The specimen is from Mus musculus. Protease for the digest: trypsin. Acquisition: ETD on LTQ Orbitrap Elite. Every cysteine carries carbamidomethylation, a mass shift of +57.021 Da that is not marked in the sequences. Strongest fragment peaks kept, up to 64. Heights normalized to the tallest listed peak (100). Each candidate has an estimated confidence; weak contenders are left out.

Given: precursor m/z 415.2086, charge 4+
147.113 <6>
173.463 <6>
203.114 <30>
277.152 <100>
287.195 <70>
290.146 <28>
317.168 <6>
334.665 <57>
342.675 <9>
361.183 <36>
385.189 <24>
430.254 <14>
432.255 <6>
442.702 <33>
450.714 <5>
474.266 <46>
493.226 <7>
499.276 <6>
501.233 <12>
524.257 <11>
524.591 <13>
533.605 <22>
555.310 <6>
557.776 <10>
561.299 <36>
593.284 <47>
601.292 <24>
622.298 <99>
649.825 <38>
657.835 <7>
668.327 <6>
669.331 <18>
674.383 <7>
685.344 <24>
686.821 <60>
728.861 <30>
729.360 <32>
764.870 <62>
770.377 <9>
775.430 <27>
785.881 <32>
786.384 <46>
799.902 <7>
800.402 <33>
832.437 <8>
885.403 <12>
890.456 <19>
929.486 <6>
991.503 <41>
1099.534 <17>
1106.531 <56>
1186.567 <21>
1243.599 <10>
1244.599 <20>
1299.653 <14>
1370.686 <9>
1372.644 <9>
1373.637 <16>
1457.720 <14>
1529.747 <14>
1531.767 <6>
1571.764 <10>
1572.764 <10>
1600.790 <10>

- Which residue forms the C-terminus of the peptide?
  That is lysine (K).

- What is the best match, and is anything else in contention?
  ANSALSLTDTDHERK
Match confidence: 99%
Competing matches: none

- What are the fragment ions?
  147.113 -> y1; 203.114 -> c2; 277.152 -> z4++; 287.195 -> z2; 290.146 -> c3; 334.665 -> z5++; 361.183 -> c4; 385.189 -> z6++; 432.255 -> y3; 442.702 -> z7++; 474.266 -> c5; 493.226 -> z8++; 524.257 -> z14+++; 524.591 -> z14+++ isotope; 561.299 -> c6; 593.284 -> z10++; 622.298 -> c12++; 649.825 -> z11++; 668.327 -> z5; 669.331 -> z5+H; 674.383 -> c7; 685.344 -> z12++; 686.821 -> c13++; 728.861 -> z13++; 729.360 -> z13++ isotope; 764.870 -> c14++; 770.377 -> z6+H; 775.430 -> c8; 785.881 -> z14++; 786.384 -> z14++ isotope; 885.403 -> z7+H; 890.456 -> c9; 991.503 -> c10; 1099.534 -> z9+H; 1106.531 -> c11; 1186.567 -> z10+H; 1243.599 -> c12; 1299.653 -> z11+H; 1370.686 -> z12+H; 1372.644 -> c13; 1457.720 -> z13+H; 1571.764 -> z14+H; 1572.764 -> z14+H isotope

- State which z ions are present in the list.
  z2, z4, z5, z6, z7, z8, z10, z11, z12, z13 and z14.

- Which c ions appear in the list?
  c2, c3, c4, c5, c6, c7, c8, c9, c10, c11, c12, c13 and c14.